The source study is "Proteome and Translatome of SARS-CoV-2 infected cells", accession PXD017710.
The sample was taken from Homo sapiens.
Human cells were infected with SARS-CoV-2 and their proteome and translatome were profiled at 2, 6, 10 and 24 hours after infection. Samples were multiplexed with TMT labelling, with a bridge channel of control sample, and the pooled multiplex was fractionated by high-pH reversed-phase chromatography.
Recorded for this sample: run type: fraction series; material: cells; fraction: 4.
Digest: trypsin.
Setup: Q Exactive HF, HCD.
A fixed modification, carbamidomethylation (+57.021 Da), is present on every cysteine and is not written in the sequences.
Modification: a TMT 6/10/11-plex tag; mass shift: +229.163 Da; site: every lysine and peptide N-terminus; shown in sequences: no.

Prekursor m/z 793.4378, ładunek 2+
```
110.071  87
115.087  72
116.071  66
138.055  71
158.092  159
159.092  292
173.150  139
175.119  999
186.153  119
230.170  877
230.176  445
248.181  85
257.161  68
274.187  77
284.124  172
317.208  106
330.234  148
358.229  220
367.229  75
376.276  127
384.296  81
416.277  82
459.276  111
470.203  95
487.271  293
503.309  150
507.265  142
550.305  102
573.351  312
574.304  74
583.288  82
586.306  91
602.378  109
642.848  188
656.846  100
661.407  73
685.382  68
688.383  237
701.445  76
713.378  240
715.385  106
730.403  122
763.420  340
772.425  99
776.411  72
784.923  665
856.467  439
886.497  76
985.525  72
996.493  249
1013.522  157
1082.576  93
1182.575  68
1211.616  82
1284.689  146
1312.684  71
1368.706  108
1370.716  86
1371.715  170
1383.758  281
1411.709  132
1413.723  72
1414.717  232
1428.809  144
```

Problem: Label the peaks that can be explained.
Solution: 175.119: y1 +R; 274.187: y2 +V; 573.351: y4 +WL; 856.467: y7 +PGE; 550.305: y9++ +SR; 358.229: b1 +Q; 487.271: b2 +E; 574.304: b3 +S; 730.403: b4 +R; 1013.522: b7 +PGE; 507.265: b7++; 1312.684: b9 +WL; 656.846: b9++; 158.092: y1-NH3; 257.161: y2-NH3; 1082.576: y9-NH3; 1211.616: y10-NH3; 713.378: b4-NH3; 996.493: b7-NH3; 1182.575: b8-NH3; 330.234: a1; 459.276: a2; 985.525: a7; 1284.689: a9; 784.923: prec-NH3++; 284.124: int. PGE; 470.203: int. PGEW; 583.288: int. PGEWL; 159.092: W immonium; 230.170: whole tag

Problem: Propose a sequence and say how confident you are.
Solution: QESRPGEWLVR [firm]